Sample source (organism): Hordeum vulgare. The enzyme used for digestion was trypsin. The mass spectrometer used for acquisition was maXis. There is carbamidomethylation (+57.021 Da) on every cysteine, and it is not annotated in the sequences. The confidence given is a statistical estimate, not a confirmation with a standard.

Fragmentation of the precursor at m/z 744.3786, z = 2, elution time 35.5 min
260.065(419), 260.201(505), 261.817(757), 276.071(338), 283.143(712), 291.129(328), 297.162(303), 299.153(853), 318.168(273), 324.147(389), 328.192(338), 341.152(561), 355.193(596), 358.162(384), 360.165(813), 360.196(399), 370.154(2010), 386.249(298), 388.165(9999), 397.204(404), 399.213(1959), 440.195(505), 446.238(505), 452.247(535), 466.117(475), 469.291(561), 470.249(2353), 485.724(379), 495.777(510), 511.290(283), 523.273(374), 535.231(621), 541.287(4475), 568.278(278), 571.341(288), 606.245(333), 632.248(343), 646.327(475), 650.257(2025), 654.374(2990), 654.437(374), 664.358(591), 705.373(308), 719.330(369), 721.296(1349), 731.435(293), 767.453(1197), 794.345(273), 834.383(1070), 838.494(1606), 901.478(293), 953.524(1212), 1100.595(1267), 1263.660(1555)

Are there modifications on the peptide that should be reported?
No, nothing to report.

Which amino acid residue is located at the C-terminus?
Arginine, symbol R.

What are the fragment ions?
[(399.213, "y3"), (470.249, "y4"), (541.287, "y5"), (654.374, "y6"), (767.453, "y7"), (838.494, "y8"), (953.524, "y9"), (1100.595, "y10"), (1263.660, "y11"), (388.165, "b3"), (535.231, "b4"), (650.257, "b5"), (721.296, "b6"), (834.383, "b7"), (452.247, "y4-H2O"), (523.273, "y5-H2O"), (370.154, "b3-H2O"), (632.248, "b5-H2O"), (360.165, "a3")]

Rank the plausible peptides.
SHYFDALLAAHSR
Est. probability: 0.99

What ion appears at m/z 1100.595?
m/z 1100.595 is y10: the last 10 residues (FDALLAAHSR), charge 1+.